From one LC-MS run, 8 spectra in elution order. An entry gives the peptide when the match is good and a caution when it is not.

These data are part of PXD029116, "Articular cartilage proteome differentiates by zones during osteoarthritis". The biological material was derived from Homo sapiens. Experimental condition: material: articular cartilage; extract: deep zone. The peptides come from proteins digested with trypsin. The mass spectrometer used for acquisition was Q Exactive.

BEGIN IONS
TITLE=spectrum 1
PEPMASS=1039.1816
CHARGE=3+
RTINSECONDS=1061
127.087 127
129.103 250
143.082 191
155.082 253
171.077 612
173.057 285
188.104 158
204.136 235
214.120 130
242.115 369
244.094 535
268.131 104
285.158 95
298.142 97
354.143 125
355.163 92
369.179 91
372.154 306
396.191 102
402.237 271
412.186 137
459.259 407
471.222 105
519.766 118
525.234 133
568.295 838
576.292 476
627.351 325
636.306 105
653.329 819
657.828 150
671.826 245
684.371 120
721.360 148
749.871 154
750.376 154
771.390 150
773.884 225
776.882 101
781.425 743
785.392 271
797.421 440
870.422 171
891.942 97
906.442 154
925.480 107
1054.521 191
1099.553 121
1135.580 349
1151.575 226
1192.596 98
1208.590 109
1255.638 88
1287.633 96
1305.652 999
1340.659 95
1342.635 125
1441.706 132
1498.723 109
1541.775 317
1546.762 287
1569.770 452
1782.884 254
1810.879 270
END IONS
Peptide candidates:
- DGAAGVKGDRGETGAVGAP[Oxidation]GAP[Oxidation]GPP[Oxidation]GSPGPAGPTGK (uncertain, 45%)
- DGAAGVKGDRGETGAVGAP[Oxidation]GAPGPP[Oxidation]GSP[Oxidation]GPAGPTGK (outside chance, 20%)
Identified fragments for the first candidate:
y15	1305.652
y13^2	568.295
y15^2	653.329
y9	781.425
internal-P[Oxidation]G	171.077
b3	244.094
b18	1569.770
y5	459.259
internal-GAP[Oxidation]	242.115
y13	1135.580
y7	627.351
a18	1541.775
b5	372.154
y18	1546.762
b2	173.057
y4	402.237
b18^2	785.392
b21	1810.879
a21	1782.884
internal-GP	155.082
y1-H2O	129.103
b15^2	671.826
y2	204.136
y18^2	773.884
internal-AA	143.082
b20^2	870.422
b17^2+i	750.376
b17^2	749.871
b16^2	721.360
internal-P[Oxidation]GAP[Oxidation]G	412.186
internal-P[Oxidation]GPP[Oxidation]GS	525.234
b16	1441.706
internal-GP-CO	127.087
b15	1342.635
b5-H2O	354.143
y8	684.371
y12^2	519.766
b17	1498.723
y11	925.480
b6	471.222
b14^2	636.306
internal-P[Oxidation]GP	268.131
b18-NH3^2	776.882
y14	1192.596
y15-H2O	1287.633
internal-GAVG	285.158
internal-P[Oxidation]GAP[Oxidation]	355.163

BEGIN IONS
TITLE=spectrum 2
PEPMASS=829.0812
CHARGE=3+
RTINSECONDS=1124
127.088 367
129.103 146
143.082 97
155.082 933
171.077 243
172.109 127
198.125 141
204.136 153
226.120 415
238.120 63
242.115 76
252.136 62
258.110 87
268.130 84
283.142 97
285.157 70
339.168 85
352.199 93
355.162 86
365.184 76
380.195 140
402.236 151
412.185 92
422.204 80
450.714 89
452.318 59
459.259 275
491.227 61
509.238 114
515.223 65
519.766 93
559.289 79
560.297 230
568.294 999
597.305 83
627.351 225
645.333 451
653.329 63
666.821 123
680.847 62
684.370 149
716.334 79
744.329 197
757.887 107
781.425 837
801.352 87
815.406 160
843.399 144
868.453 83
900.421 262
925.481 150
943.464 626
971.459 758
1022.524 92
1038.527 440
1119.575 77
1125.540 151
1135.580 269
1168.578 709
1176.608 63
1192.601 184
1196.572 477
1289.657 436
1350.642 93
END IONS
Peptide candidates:
- GDRGETGAVGAPGAPGPP[Oxidation]GSPGPAGPTGK (probable, 90%)
Explained intensity: 91%
Stretches of unproven order: G1-E5, T6-A8, P12-G13, P23-A24, P26-T27, G28-K29
Identified fragments:
y13^2	568.294
internal-PG	155.082
y9	781.425
b11	971.459
a14	1168.578
a11	943.464
b14	1196.572
y15^2	645.333
y12	1038.527
y15	1289.657
internal-GAP	226.120
internal-PG-CO	127.088
y5	459.259
y13	1135.580
b10	900.421
internal-P[Oxidation]G	171.077
y7	627.351
b8	744.329
y14	1192.601
a9	815.406
y2	204.136
y4	402.236
b13	1125.540
y11	925.481
y8	684.370
y1-H2O	129.103
b9	843.399
internal-PGAPG	380.195
b16-H2O^2	666.821
internal-PGPP[Oxidation]GS	509.238
y18^2	757.887
internal-P[Oxidation]G-CO	143.082
internal-GAPG	283.142
y12^2	519.766
b16	1350.642
internal-P[Oxidation]GSPG	412.185
b10^2	450.714
internal-P[Oxidation]GS	258.110
internal-PP[Oxidation]GS	355.162
internal-SPGP	339.168
internal-GPP[Oxidation]	268.130
y10	868.453
b9^2	422.204
a8	716.334
y13-H2O^2	559.289
internal-GSP	242.115
internal-PGPP[Oxidation]	365.184
internal-GAVG	285.157
b5	515.223
internal-PGP	252.136
y16^2	680.847

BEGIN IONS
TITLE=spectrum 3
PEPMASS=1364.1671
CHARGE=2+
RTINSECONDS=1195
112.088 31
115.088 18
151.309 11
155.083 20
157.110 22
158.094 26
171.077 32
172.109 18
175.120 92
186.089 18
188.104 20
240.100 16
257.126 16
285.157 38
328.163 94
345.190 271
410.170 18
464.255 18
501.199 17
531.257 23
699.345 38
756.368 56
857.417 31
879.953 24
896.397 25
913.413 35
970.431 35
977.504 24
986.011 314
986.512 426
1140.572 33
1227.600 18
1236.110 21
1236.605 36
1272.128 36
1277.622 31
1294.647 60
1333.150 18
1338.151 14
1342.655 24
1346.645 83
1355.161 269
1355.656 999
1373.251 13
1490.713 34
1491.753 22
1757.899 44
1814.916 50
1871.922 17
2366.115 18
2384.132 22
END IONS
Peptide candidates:
- QGAP[Oxidation]GASGDRGPP[Oxidation]GPVGPP[Oxidation]GLTGPAGEP[Oxidation]GR (outside chance, 35%)
Identified fragments:
precursor-NH3^2	1355.656
y21^2+i	986.512
y21^2	986.011
y3	345.190
precursor-H2O^2	1355.161
y3-NH3	328.163
y1	175.120
y14	1294.647
y8	756.368
y20	1814.916
y19	1757.899
y7	699.345
y27^2+i	1236.605
b11	970.431
b10	913.413
b17	1490.713
y12	1140.572
internal-P[Oxidation]G	171.077
y9	857.417
R-NH3 immonium	112.088
y14-NH3	1277.622
a2	158.094
b10-NH3	896.397
y21-NH3^2	977.504
y5	531.257
y1-H2O	157.110
y27^2	1236.110
internal-GP	155.083
y27-NH3^2	1227.600
internal-PP[Oxidation]GPV	464.255
b5-NH3	410.170
b27-NH3	2366.115
b2	186.089
internal-P[Oxidation]GASGD	501.199
b3	257.126
b3-NH3	240.100

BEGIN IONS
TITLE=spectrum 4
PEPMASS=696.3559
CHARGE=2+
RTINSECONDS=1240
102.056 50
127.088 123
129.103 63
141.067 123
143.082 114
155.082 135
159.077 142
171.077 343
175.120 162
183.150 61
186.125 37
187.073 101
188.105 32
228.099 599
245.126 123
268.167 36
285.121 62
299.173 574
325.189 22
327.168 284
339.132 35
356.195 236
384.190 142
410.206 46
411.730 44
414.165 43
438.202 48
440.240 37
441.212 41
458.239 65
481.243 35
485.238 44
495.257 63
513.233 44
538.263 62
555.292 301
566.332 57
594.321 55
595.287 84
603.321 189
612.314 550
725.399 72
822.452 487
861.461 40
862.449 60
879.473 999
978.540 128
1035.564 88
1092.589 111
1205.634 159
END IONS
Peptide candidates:
- GEP[Oxidation]GGVGPIGPPGER (probable, 90%)
Explained intensity: 80%
Stretches of unproven order: G1-E2, P12-E14
Identified fragments:
y9	879.473
internal-P[Oxidation]GG	228.099
y6	612.314
y8	822.452
internal-P[Oxidation]G	171.077
y5	555.292
internal-P[Oxidation]GGV	327.168
y13^2	603.321
y1	175.120
y13	1205.634
internal-P[Oxidation]GGVG	384.190
a2	159.077
internal-GP	155.082
y10	978.540
internal-GP-CO	127.088
internal-P[Oxidation]G-CO	143.082
y12	1092.589
b2	187.073
y11	1035.564
y6-NH3	595.287
y7	725.399
y4	458.239
y5-NH3	538.263
y9-NH3	862.449
y13-H2O^2	594.321
E immonium	102.056
y8^2	411.730
b6	513.233
a6	485.238
b5	414.165
y4-NH3	441.212
y9-H2O	861.461
y9^2	440.240
internal-GPI	268.167
b4-H2O	339.132
internal-P[Oxidation]GGVGP	481.243
internal-GPIG	325.189

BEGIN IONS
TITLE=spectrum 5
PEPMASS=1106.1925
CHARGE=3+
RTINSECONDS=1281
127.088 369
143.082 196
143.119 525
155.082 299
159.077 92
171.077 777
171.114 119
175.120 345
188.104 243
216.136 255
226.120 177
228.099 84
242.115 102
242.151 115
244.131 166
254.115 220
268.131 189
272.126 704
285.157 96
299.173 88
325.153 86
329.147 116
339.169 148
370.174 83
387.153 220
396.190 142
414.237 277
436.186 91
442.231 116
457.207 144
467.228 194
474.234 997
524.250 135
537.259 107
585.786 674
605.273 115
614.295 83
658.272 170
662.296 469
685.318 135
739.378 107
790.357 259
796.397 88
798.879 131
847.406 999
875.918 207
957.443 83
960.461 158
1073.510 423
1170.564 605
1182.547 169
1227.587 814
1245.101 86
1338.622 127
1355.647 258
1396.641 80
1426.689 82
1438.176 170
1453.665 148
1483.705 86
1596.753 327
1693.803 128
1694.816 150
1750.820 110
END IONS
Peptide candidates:
- GLP[Oxidation]GTP[Oxidation]GTDGPKGASGP[Oxidation]AGPP[Oxidation]GAQGPP[Oxidation]GLQGMP[Oxidation]GER (outside chance, 35%)
- GLP[Oxidation]GTP[Oxidation]GTDGP[Oxidation]KGASGPAGPP[Oxidation]GAQGPP[Oxidation]GLQGMP[Oxidation]GER (outside chance, 35%)
Identified fragments for the first candidate:
y17^2	847.406
y4	474.234
y12	1227.587
internal-P[Oxidation]G	171.077
internal-P[Oxidation]GT	272.126
y11^2	585.786
y11	1170.564
a2	143.119
y6	662.296
y10	1073.510
internal-GP-CO	127.088
y1	175.120
y16	1596.753
internal-GP	155.082
a5	414.237
y7	790.357
y13	1355.647
internal-P[Oxidation]GTD	387.153
internal-P[Oxidation]GT-H2O	254.115
y18^2	875.918
internal-P[Oxidation]G-CO	143.082
internal-PP[Oxidation]GAQ	467.228
internal-GPP[Oxidation]	268.131
internal-AGP	226.120
y31^2	1438.176
y9	960.461
y17+i	1694.816
internal-P[Oxidation]AGP	339.169
y4-NH3	457.207
internal-QGPP[Oxidation]	396.190
internal-PP[Oxidation]GAQG	524.250
y16^2	798.879
y17	1693.803
y13-NH3	1338.622
b2	171.114
b5	442.231
internal-GTP[Oxidation]G	329.147
internal-LQ	242.151
y5	605.273
y18	1750.820
y10^2	537.259
internal-GP[Oxidation]A	242.115
internal-GT	159.077
internal-GLQ	299.173
y15	1483.705
internal-GPP[Oxidation]G	325.153
y27^2	1245.101
internal-P[Oxidation]GAQ	370.174
y12^2	614.295
y14	1426.689

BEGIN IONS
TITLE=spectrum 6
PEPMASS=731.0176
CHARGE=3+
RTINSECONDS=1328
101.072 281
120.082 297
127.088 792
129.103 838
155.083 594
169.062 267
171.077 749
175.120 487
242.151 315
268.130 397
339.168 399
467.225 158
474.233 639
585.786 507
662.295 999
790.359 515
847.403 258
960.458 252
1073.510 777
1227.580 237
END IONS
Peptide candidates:
- GASGPAGPP[Oxidation]GAQGPP[Oxidation]GLQGMP[Oxidation]GER (outside chance, 35%)
Identified fragments:
y6	662.295
internal-GP-CO	127.088
y10	1073.510
internal-P[Oxidation]G	171.077
y4	474.233
internal-GP	155.083
y7	790.359
y11^2	585.786
y1	175.120
internal-AGPP[Oxidation]	339.168
internal-GPP[Oxidation]	268.130
internal-LQ	242.151
a2	101.072
y17^2	847.403
y9	960.458
y12	1227.580
internal-PP[Oxidation]GAQ	467.225

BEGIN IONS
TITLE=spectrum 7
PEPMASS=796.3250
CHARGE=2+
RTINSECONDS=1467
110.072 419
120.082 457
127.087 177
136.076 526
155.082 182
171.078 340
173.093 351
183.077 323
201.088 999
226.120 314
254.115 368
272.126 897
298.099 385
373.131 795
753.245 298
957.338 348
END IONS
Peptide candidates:
- EAALSYGFYGC[Carbamidomethyl]HC[Carbamidomethyl]G (probable, 90%)
Explained intensity: 86%
Specificity: one end was not made by the enzyme
Stretches of unproven order: E1-A2, L4-Y6, G7-F8, Y9-C11, H12-G14
Identified fragments:
b2	201.088
b3	272.126
y3	373.131
Y immonium	136.076
F immonium	120.082
H immonium	110.072
internal-C[Carbamidomethyl]H	298.099
b3-H2O	254.115
a2	173.093
y8	957.338
b2-H2O	183.077
y6	753.245

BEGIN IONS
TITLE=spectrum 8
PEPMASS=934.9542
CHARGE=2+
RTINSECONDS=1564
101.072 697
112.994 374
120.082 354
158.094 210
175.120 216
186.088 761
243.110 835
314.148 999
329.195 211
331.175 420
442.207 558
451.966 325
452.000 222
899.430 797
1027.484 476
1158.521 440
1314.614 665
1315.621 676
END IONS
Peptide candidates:
- [Carbamidomethyl]-AGGAQLGVMQGPMGPMGPR (favoured, 70%)
Identified fragments:
b4	314.148
b3	243.110
y9	899.430
b2	186.088
a1	101.072
y13+i	1315.621
y13	1314.614
b5	442.207
y11	1158.521
y1	175.120
y3	329.195
a2	158.094